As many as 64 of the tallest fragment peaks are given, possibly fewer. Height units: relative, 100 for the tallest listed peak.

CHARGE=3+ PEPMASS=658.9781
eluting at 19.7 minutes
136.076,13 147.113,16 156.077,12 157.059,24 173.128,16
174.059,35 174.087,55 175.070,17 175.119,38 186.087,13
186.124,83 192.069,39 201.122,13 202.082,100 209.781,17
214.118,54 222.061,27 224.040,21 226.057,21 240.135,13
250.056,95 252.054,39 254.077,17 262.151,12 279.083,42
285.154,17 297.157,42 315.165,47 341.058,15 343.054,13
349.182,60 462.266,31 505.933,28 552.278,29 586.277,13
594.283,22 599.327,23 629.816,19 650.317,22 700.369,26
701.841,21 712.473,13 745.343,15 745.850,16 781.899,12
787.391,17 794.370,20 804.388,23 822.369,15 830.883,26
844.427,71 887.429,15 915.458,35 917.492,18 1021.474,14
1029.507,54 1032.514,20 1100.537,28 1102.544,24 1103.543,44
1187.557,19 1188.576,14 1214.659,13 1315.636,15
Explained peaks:
175.119	y1
262.151	y2
349.182	y3
462.266	y4
599.327	y5
700.369	y6
787.391	y7
844.427	y8
915.458	y9
1029.507	y10
1100.537	y11
1187.557	y12
594.283	y12^2
629.816	y13^2
1315.636	y14
701.841	y15^2
745.343	y16^2
830.883	y18^2
887.429	y19^2
202.082	b2
315.165	b3
822.369	y18-NH3^2
297.157	b3-H2O
174.087	a2
157.059	internal SS-H2O
173.128	internal SL-CO
175.070	internal SS
186.087	internal AN
201.122	internal SL
285.154	internal LGN
745.850	y16^2 M+1
Proposed peptide: NSLGNSSGASANAGSTHISSR (prob. 99%)
Elemental formula: C76H127N29O33 | Theoretical neutral mass: 1973.9151 Da | Explained intensity: 51% | Bonds covered: 18 of 20 | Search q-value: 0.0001 | Source protein: Homeobox protein Hox-A5 (Hoxa5, P09021) | Position in protein: 120-140 | Organism: Mus musculus | Observed mass: 1973.912 Da | Order not fixed by the main ion series: N1-S2, G4-N5

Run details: Sample source (organism): Mus musculus. Sample details: strain: NIH-3T3; material: fibroblast cells; treatment: retroviral transduction of ARHGAP36-LAP; time: 24 hours after transduction; medium: DMEM with 10% calf serum; extract: LAP tandem affinity purification (anti-GFP and S-protein beads), on-bead digest. Proteins were digested with trypsin.